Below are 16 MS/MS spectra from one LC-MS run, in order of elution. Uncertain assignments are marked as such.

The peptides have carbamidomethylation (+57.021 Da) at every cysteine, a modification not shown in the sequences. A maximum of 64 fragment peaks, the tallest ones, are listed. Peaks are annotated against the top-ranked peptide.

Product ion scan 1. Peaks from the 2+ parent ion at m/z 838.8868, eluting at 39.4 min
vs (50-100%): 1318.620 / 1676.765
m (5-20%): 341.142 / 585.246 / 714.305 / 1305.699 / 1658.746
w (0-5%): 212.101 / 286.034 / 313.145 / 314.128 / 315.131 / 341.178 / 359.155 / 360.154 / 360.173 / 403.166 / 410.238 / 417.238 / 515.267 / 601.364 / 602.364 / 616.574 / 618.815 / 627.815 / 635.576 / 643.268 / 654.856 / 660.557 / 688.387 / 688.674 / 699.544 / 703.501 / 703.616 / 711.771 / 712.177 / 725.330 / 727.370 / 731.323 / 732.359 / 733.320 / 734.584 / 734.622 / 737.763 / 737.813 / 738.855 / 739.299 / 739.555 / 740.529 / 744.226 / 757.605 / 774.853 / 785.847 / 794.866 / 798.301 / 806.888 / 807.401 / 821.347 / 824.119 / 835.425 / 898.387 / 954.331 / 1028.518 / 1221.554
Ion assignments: 417.24 (y3) | 601.36 (y5) | 688.39 (y6) | 835.43 (y7) | 1221.55 (y11) | 1318.62 (y12) | 774.85 (y14++) | 359.16 (b4) | 585.25 (b6) | 794.87 (y15-NH3++) | 212.10 (b3-H2O) | 341.14 (b4-H2O) | 806.89 (prec-CH4SO++) | 1676.77 (prec)
Peptide: AGTEPEGAEM[Oxidation]SLALER, probability 0.99
Bond coverage: 8 of 15

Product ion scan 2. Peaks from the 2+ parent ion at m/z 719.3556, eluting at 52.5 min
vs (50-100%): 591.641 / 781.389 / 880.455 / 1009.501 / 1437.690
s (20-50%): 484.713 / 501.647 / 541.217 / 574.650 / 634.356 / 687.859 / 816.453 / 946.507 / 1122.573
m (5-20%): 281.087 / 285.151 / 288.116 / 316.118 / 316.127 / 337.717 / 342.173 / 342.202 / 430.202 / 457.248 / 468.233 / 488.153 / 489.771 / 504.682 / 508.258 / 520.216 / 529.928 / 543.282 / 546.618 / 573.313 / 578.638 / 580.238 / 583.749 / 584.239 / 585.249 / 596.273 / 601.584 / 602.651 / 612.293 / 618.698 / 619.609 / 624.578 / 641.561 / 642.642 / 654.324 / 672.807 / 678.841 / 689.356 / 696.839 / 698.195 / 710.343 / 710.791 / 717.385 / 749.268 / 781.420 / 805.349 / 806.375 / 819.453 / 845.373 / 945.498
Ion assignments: 634.36 (y6) | 781.39 (y7) | 880.46 (y8) | 1009.50 (y9) | 1122.57 (y10) | 316.13 (b4) | 945.50 (y9-CH4SO) | 541.22 (b6-NH3) | 710.34 (prec-H2O++) | 1437.69 (prec) | 342.17 (internal-GGNL) | 342.20 (internal-LEV)
Peptide: SGGNLEVM[Oxidation]GLM[Oxidation]LGK, probability 0.90
Bond coverage: 5 of 13

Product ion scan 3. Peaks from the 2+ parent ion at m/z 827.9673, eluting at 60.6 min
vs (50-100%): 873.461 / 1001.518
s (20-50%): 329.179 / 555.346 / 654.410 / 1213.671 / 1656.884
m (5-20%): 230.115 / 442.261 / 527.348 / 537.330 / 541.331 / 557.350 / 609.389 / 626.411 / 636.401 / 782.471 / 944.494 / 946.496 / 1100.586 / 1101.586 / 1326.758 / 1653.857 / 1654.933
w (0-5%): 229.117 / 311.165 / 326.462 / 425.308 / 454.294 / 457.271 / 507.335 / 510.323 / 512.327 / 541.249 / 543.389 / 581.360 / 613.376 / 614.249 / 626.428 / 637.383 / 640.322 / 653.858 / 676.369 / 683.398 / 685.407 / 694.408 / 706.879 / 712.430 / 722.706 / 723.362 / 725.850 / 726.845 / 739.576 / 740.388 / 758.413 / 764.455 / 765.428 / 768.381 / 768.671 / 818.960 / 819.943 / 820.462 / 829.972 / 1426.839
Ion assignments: 873.46 (y8) | 944.49 (y9) | 1001.52 (y10) | 1100.59 (y11) | 1213.67 (y12) | 1326.76 (y13) | 230.12 (b2) | 329.18 (b3) | 442.26 (b4) | 555.35 (b5) | 654.41 (b6) | 782.47 (b8) | 311.17 (b3-H2O) | 537.33 (b5-H2O) | 636.40 (b6-H2O) | 637.38 (b6-NH3) | 694.41 (b7-NH3) | 764.46 (b8-H2O) | 527.35 (a5) | 818.96 (prec-H2O++) | 1654.93 (prec) | 425.31 (internal-VLLV) | 640.32 (internal-PTQDVV) | 1101.59 (y11 isotope)
Peptide: TQVLLVGAPTQDVVSK, probability 0.90
Bond coverage: 7 of 15

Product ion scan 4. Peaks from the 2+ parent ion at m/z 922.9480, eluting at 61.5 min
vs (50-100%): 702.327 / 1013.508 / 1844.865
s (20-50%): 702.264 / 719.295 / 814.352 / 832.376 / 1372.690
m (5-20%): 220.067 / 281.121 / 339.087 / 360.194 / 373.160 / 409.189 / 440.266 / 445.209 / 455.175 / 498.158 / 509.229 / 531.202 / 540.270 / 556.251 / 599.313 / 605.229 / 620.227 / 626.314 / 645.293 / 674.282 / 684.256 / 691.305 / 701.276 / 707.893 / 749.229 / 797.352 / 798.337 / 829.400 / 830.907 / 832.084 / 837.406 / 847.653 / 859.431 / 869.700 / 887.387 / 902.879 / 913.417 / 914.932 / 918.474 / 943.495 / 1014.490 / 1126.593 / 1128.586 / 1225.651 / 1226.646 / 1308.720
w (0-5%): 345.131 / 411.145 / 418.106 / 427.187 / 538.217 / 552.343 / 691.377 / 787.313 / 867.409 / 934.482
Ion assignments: 702.33 (y6) | 1013.51 (y9) | 1126.59 (y10) | 1225.65 (y11) | 1372.69 (y12) | 837.41 (y15++) | 620.23 (b6) | 719.30 (b7) | 832.38 (b8) | 455.18 (b5-H2O) | 701.28 (b7-H2O) | 702.26 (b7-NH3) | 691.31 (a7) | 1844.87 (prec) | 360.19 (internal-M[Oxidation]VL) | 1226.65 (y11 isotope)
Peptide: NGDSVM[Oxidation]VLPTIPEEEAK, probability 0.90
Bond coverage: 6 of 16

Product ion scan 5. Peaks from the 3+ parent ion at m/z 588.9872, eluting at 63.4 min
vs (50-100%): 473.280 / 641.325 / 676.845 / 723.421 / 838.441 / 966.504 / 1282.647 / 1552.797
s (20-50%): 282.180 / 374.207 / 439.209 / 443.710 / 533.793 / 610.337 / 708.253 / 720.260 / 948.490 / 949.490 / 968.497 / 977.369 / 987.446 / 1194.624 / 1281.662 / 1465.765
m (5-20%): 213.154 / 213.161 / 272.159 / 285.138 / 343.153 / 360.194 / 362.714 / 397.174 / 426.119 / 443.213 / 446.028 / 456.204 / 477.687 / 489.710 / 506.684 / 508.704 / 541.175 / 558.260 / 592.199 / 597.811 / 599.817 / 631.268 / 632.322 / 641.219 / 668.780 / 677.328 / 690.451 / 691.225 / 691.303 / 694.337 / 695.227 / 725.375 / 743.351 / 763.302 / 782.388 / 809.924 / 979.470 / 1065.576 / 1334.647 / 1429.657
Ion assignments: 473.28 (y4) | 610.34 (y5) | 723.42 (y6) | 838.44 (y7) | 966.50 (y8) | 1065.58 (y9) | 1194.62 (y10) | 597.81 (y10++) | 641.33 (y11++) | 676.85 (y12++) | 1465.77 (y13) | 1552.80 (y14) | 213.16 (b2) | 948.49 (y8-H2O) | 632.32 (y11-H2O++) | 282.18 (b3-H2O) | 272.16 (internal-SLA)
Peptide: LVSLASEVQDLHVAQR, probability 0.99
Bond coverage: 11 of 15

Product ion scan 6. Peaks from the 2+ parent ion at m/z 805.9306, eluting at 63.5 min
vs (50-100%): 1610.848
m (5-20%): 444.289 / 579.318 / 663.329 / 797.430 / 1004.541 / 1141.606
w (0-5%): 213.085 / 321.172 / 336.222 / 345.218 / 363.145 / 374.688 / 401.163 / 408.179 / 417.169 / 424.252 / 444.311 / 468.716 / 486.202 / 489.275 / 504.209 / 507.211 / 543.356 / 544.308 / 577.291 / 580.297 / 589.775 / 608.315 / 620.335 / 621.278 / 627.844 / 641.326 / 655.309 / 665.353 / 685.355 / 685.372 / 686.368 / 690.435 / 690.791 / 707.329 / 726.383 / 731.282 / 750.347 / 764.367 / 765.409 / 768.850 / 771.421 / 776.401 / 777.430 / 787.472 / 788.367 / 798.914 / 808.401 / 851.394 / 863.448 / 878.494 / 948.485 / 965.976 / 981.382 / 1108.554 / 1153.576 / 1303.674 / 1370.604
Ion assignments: 345.22 (y3) | 444.29 (y4) | 543.36 (y5) | 690.44 (y6) | 1004.54 (y9) | 1141.61 (y10) | 627.84 (y11++) | 685.37 (y12++) | 726.38 (y13-NH3++) | 797.43 (prec-NH3++) | 1610.85 (prec)
Peptide: AAVDLHQDAFVVIGR, probability 0.99
Bond coverage: 8 of 14

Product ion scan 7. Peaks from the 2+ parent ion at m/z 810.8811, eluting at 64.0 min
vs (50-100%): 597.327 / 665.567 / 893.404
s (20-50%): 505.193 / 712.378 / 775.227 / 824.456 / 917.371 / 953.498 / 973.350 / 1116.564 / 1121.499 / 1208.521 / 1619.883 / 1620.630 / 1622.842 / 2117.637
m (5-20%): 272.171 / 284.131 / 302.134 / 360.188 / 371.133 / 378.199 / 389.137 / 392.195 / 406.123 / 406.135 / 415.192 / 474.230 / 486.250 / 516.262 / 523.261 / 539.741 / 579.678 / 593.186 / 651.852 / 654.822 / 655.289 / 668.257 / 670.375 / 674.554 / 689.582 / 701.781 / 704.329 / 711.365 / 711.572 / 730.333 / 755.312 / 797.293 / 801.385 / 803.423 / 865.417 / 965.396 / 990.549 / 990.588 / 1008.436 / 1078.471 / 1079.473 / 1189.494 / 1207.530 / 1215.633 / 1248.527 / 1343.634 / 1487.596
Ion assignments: 272.17 (y2) | 597.33 (y5) | 711.37 (y6) | 824.46 (y7) | 953.50 (y8) | 1116.56 (y9) | 1215.63 (y10) | 406.12 (b3) | 505.19 (b4) | 668.26 (b5) | 797.29 (b6) | 1121.50 (b9)
Peptide: EEM[Oxidation]VYELNPLDPR, probability 0.99
Bond coverage: 8 of 12

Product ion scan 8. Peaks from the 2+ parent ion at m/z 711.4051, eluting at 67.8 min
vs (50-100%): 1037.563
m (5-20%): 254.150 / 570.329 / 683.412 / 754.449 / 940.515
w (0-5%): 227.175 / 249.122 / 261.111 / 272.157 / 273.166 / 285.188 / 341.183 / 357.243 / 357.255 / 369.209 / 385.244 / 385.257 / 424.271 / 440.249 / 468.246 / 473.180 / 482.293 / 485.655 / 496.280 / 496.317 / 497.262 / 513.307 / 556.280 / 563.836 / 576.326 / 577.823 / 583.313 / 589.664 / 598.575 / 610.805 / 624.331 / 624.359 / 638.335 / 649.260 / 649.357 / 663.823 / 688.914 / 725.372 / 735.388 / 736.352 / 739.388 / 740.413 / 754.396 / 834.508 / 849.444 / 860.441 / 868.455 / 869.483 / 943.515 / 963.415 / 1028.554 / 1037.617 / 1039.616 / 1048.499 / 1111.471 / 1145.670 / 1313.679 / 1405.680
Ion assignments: 513.31 (y4) | 570.33 (y5) | 683.41 (y6) | 754.45 (y7) | 869.48 (y8) | 940.52 (y9) | 1037.56 (y10) | 272.16 (b3) | 385.24 (b4) | 482.29 (b5) | 739.39 (b8) | 496.28 (y4-NH3) | 369.21 (y7-NH3++) | 254.15 (b3-H2O) | 357.24 (a4)
Peptide: LSALPADALGPLQR, probability 0.99
Bond coverage: 8 of 13

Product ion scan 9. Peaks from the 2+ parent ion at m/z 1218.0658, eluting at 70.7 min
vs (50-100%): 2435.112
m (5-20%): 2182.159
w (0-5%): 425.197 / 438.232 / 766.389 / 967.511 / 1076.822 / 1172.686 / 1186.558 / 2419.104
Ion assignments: 438.23 (y3)
Peptide: EVASAM[Oxidation]SCFGYLHSISGIAQYK, probability 0.60; or anything else, probability 0.40

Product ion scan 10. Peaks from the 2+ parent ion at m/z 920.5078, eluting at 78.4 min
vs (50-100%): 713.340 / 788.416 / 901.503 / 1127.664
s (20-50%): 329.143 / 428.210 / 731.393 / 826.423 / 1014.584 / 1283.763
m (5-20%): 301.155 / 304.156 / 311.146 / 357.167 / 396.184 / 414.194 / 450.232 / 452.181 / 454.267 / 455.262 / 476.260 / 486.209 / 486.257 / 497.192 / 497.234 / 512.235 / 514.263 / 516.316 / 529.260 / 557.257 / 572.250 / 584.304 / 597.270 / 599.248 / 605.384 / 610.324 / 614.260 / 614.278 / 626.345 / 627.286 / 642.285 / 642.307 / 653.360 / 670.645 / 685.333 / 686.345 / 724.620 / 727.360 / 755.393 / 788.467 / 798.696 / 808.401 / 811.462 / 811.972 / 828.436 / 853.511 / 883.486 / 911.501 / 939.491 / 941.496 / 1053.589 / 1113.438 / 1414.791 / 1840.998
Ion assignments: 304.16 (y2) | 516.32 (y4) | 731.39 (y6) | 788.42 (y7) | 901.50 (y8) | 1014.58 (y9) | 1127.66 (y10) | 1283.76 (y12) | 329.14 (b3) | 428.21 (b4) | 557.26 (b5) | 614.28 (b6) | 713.34 (b7) | 826.42 (b8) | 939.49 (b9) | 883.49 (y8-H2O) | 811.46 (y15-H2O++) | 811.97 (y15-NH3++) | 808.40 (b8-H2O) | 301.16 (a3) | 529.26 (a5) | 911.50 (prec-H2O++) | 414.19 (internal-QVEG)
Peptide: AEQVEGVIILGNTLVER, probability 0.99
Bond coverage: 11 of 16

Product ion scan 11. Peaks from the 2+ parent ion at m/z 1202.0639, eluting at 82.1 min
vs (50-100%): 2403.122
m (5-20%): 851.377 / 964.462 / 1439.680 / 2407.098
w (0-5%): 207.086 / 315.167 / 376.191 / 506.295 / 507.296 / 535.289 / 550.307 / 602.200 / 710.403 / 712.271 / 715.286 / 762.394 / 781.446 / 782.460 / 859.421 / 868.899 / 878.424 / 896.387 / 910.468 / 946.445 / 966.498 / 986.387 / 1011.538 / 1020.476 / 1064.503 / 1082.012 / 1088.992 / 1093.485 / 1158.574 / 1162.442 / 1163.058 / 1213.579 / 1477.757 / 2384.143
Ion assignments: 710.40 (y6) | 781.45 (y7) | 1011.54 (y9) | 1213.58 (y11) | 1439.68 (y13) | 1020.48 (y19++) | 851.38 (b8) | 964.46 (b9) | 868.90 (y16-H2O++) | 946.45 (b9-H2O) | 2403.12 (prec)
Peptide: YLSGLDSDIPESDTEAYLSSLK, probability 0.90
Bond coverage: 7 of 21

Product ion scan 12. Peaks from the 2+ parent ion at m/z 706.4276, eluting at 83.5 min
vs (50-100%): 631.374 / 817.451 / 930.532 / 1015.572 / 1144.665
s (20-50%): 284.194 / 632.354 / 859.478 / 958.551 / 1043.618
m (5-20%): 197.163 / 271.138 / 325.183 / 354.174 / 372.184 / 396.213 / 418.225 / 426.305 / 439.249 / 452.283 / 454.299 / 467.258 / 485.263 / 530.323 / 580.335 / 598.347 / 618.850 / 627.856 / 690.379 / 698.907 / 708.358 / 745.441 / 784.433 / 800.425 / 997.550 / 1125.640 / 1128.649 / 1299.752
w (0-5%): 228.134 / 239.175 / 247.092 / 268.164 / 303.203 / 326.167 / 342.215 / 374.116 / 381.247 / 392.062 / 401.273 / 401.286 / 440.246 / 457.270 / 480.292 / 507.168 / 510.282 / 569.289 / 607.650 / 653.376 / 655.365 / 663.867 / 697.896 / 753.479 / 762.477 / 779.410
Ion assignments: 303.20 (y3) | 418.23 (y4) | 632.35 (y6) | 745.44 (y7) | 859.48 (y8) | 958.55 (y9) | 1015.57 (y10) | 1128.65 (y11) | 284.19 (b3) | 454.30 (b5) | 997.55 (y10-H2O) | 762.48 (b8-H2O) | 426.31 (a5) | 271.14 (internal-GVN)
Peptide: LGLIGVNLTLDGVK, probability 0.99
Bond coverage: 8 of 13

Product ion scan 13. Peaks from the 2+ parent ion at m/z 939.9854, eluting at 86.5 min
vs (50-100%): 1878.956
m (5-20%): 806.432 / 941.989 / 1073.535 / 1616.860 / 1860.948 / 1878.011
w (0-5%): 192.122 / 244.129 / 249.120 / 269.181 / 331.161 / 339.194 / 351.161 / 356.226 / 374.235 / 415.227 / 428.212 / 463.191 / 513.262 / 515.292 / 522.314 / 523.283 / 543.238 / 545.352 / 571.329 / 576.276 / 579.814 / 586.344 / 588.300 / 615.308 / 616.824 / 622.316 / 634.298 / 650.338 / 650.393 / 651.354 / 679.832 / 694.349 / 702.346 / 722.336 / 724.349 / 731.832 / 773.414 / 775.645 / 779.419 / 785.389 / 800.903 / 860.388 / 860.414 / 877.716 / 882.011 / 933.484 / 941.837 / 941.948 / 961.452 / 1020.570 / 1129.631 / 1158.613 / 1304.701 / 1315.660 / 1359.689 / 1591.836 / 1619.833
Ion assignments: 374.24 (y3) | 650.34 (y5) | 806.43 (y7) | 1020.57 (y9) | 1304.70 (y11) | 773.41 (y13++) | 1616.86 (y14) | 722.34 (b6) | 1073.54 (b9) | 615.31 (b11++) | 679.83 (b12++) | 244.13 (y2-NH3) | 356.23 (y3-H2O) | 800.90 (b14-H2O++) | 694.35 (a6) | 1878.96 (prec)
Peptide: FDAQLFHTIGVEFLNK, probability 0.99
Bond coverage: 9 of 15

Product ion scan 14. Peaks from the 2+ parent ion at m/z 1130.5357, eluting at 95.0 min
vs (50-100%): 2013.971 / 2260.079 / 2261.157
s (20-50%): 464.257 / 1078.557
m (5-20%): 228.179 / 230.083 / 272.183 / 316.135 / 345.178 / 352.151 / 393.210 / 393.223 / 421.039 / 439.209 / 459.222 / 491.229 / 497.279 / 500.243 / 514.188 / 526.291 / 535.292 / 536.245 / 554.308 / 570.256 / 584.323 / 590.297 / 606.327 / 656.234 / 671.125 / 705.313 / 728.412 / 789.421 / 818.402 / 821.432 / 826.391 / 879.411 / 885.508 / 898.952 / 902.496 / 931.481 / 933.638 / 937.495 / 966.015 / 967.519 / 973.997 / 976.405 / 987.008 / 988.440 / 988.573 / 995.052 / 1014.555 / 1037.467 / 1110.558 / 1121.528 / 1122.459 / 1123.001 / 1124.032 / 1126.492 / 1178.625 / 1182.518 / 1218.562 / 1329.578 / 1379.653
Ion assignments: 393.22 (y3) | 464.26 (y4) | 535.29 (y5) | 606.33 (y6) | 1182.52 (y11) | 1329.58 (y12) | 2013.97 (y18) | 491.23 (b4) | 590.30 (b5) | 705.31 (b6) | 818.40 (b7) | 931.48 (b8) | 1078.56 (b9) | 1014.56 (b9-CH4SO) | 1121.53 (prec-H2O++) | 459.22 (internal-PFVD)
Peptide: VM[Oxidation]PFVDILFGNEM[Oxidation]EAAAFAR, probability 0.99
Bond coverage: 11 of 19

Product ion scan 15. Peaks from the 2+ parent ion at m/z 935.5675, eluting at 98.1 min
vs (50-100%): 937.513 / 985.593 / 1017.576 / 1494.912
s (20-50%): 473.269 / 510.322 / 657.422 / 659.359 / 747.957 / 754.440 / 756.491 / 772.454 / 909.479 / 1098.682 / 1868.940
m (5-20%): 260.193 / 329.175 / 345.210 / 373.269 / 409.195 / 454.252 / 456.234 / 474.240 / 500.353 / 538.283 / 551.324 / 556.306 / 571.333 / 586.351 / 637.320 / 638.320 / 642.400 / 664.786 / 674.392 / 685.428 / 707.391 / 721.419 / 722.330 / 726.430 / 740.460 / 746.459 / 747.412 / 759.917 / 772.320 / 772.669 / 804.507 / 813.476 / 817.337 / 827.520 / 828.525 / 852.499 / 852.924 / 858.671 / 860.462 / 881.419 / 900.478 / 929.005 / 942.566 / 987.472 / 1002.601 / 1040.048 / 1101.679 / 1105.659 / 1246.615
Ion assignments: 260.19 (y2) | 657.42 (y7) | 756.49 (y8) | 827.52 (y9) | 985.59 (y11) | 1098.68 (y12) | 1494.91 (y16) | 747.96 (y16++) | 804.51 (y17++) | 473.27 (b4) | 586.35 (b5) | 772.45 (b7) | 942.57 (b9) | 754.44 (b7-H2O) | 510.32 (internal-PLSVL) | 828.53 (y9 isotope)
Peptide: YVLPLSVLGTAVGGAVLLK, probability 0.99
Bond coverage: 11 of 18

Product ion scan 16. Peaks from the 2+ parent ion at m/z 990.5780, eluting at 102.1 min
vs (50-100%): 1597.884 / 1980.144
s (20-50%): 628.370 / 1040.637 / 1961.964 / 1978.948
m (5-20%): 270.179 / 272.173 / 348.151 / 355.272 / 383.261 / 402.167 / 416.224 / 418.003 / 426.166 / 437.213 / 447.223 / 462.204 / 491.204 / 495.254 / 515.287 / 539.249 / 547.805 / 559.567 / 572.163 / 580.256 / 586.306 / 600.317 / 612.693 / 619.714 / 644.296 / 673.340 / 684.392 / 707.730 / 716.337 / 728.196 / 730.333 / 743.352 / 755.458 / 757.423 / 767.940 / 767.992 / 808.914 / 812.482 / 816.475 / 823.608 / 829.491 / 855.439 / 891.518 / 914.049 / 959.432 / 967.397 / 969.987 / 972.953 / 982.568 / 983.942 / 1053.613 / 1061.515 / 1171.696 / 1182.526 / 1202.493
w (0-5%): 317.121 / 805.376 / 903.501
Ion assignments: 272.17 (y2) | 416.22 (y4) | 515.29 (y5) | 628.37 (y6) | 1040.64 (y10) | 1597.88 (y15) | 270.18 (b3) | 383.26 (b4) | 1980.14 (prec)
Peptide: GLVLPM[Oxidation]ALELVTVLVGSPR, probability 0.90
Bond coverage: 7 of 18

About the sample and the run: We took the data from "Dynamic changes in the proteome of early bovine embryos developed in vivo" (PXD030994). Sample source (organism): Bos taurus. Sample details: strain: Holstein (donor dams); material: pooled embryos; setting: developed in vivo; time: 8-12 cell stage. The proteins had been digested by trypsin. Recorded on timsTOF Pro.